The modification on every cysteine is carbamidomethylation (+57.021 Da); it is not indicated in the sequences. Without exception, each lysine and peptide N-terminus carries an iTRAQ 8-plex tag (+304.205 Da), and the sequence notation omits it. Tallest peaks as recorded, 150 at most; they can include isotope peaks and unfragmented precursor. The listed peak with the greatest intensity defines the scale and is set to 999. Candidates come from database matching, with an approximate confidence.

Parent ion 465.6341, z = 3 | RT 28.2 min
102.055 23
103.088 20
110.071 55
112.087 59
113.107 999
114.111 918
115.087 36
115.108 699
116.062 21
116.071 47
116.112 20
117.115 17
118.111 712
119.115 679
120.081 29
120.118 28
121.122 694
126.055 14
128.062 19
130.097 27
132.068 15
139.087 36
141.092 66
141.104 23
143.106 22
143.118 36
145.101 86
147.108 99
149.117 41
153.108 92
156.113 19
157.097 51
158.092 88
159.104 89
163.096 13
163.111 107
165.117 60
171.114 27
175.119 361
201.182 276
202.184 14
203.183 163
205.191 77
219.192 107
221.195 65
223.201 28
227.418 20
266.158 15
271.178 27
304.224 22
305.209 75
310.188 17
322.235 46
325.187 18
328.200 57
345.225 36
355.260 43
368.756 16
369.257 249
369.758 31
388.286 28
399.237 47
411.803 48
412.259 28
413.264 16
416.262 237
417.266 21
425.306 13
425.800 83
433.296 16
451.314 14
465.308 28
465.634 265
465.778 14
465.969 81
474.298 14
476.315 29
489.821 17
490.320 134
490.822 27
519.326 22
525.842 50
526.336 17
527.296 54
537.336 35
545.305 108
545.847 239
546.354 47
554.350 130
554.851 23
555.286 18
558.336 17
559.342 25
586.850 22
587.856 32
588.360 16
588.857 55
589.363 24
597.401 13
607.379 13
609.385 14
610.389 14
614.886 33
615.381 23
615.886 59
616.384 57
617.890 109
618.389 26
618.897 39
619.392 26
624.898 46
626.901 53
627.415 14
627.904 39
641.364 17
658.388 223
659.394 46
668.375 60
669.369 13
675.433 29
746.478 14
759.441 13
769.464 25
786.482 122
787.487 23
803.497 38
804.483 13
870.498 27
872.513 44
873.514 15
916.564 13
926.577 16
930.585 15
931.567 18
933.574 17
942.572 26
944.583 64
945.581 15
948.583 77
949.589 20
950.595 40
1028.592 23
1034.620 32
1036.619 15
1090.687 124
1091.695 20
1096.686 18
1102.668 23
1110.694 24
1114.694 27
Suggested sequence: KLEAGIR
Match confidence: 99%
Modified residues: only the fixed ones
Formula: C48[13C]14H111N17[15N]2O16
Mass error: -4.4 ppm
Residues whose order the peaks leave open: none
Peak labels: reporter ion at 113.107, reporter ion at 114.111, reporter ion at 118.111, reporter ion at 115.108, reporter ion at 121.122, reporter ion at 119.115, y1+ at 175.119, parent+++ at 465.634, b1++ at 369.257, b5-NH3++ at 545.847, y4+ at 416.262, y6+ at 658.388, b3++ at 490.320, b5++ at 554.350, y5+ at 545.305, y1-NH3+ at 158.092, b2++ at 425.800, parent+++ isotope at 465.969, Imm-R-NH3 at 112.087, y3-NH3+ at 328.200, y5-H2O+ at 527.296, b4++ at 525.842, y4-NH3+ at 399.237, y6+ isotope at 659.394, y3+ at 345.225, b1++ isotope at 369.758, reporter ion at 120.118, y2-NH3+ at 271.178, b3++ isotope at 490.822, b5++ isotope at 554.851, Imm-E at 102.055, y4+ isotope at 417.266, reporter ion at 116.112, reporter ion at 117.115, y6-NH3+ at 641.364

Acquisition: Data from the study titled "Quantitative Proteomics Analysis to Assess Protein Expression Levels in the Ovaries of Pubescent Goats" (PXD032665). In terms of species, the sample is from Capra hircus. Sample details: strain: Anhui white goat; material: ovary; itraq mix: prepubertal and pubertal ovaries. Proteins were digested with trypsin. What were the spectra measured on? Q Exactive HF.